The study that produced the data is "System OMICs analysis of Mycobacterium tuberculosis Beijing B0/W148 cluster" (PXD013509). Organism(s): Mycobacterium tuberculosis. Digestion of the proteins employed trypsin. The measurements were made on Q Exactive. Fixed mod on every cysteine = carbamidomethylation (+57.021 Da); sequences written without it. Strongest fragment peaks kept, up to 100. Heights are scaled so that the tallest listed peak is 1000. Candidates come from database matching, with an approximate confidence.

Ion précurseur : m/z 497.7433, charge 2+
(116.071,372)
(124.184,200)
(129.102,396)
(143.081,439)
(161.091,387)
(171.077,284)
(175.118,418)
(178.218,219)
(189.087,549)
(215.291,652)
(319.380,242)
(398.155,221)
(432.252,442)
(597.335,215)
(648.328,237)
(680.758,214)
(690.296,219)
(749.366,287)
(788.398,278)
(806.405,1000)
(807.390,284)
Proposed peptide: STGTSEVASR - 0.99
Modifications: none
Chemical formula: C38H67N13O18
Bonds covered: 5 of 9
Measured neutral mass: 993.472 Da
Ion assignments: [(175.118, "y1"), (432.252, "y4"), (648.328, "y6"), (749.366, "y7"), (806.405, "y8"), (189.087, "b2"), (788.398, "y8-H2O"), (171.077, "b2-H2O"), (161.091, "a2")]